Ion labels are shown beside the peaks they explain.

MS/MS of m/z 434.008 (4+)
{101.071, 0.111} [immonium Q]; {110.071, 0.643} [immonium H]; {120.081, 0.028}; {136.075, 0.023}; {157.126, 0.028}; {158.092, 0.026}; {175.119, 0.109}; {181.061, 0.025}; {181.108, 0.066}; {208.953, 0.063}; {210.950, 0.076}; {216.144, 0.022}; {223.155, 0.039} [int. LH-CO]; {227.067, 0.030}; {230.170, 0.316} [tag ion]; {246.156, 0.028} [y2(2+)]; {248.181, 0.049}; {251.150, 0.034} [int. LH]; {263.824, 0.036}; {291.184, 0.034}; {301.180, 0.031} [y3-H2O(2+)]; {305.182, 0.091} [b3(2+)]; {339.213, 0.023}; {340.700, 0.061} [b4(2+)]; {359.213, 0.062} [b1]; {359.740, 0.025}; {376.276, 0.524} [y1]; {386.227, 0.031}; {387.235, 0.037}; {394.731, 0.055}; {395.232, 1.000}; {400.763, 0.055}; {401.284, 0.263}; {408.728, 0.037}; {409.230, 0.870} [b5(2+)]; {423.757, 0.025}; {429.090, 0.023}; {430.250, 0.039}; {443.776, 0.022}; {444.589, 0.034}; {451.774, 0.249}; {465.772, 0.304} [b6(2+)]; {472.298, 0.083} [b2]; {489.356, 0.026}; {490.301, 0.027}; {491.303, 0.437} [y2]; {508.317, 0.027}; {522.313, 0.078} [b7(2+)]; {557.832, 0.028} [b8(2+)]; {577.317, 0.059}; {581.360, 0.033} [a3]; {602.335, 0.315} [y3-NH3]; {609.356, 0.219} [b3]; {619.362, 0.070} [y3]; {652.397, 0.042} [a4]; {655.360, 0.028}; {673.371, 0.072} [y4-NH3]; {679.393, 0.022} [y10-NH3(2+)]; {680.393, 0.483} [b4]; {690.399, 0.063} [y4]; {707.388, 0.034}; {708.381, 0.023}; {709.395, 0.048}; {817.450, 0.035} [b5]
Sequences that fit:
  [TMT6plex]-ELHAHLLAQDK[TMT6plex] (confidence 0.99)
Molecular formula: C72[13C]8H131N19[15N]2O21; Backbone bonds with an ion: 10 of 10; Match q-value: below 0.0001; Protein's organism: Rattus norvegicus; Precursor neutral mass: 1732.003 Da

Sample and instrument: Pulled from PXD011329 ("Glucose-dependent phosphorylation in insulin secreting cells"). Material from Rattus norvegicus was analysed. Experimental condition: strain: INS-1E; material: cell lysate; medium: Krebs-Ringer bicarbonate HEPES buffer; multiplexed conditions: high glucose 16.7 mM and low glucose 2.5 mM at 5, 30 and 60 min. Digestion: trypsin. Run on LTQ Orbitrap Elite.